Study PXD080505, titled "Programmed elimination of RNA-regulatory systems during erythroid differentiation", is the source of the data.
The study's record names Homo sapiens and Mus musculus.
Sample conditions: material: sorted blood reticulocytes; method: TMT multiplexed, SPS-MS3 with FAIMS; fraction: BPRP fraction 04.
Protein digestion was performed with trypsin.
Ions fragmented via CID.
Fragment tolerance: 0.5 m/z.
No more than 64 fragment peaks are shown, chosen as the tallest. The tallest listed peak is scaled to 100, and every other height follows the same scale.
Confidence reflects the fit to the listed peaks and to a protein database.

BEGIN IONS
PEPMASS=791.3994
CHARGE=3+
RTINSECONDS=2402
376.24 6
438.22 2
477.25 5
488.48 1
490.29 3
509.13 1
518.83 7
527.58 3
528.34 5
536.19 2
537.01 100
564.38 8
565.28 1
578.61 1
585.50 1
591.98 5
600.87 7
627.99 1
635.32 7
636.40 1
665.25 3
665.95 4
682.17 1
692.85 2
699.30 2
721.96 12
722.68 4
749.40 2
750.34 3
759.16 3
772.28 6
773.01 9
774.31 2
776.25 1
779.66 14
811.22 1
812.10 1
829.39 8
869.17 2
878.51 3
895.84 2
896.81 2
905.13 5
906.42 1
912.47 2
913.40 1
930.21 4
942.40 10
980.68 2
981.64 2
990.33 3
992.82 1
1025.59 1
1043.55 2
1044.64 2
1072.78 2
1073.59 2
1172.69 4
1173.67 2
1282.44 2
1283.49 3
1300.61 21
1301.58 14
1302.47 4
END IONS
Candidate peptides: {"MAGETPELTLEQPPQDASTK[TMT6plex]": 0.99}
Formula: C98[13C]4H167N24[15N]O37S
Precursor mass error: -0.7 ppm
Explained intensity: 64%
Neutral mass: 2371.176 Da
Residues the ladder does not order: M1-T5, P6-L8
Explained peaks:
376.24 → y1+
477.25 → y2+
564.38 → y3+
635.32 → y4+
750.34 → y5+
878.51 → y6+
537.01 → y8++
600.87 → y9++
665.25 → y10++
721.96 → y11++
942.40 → y15++
490.29 → b5+
829.39 → b8+
1043.55 → b10+
1300.61 → b12+
905.13 → b17++
565.28 → y3+ M+1
636.40 → y4+ M+1
1044.64 → b10+ M+1
1301.58 → b12+ M+1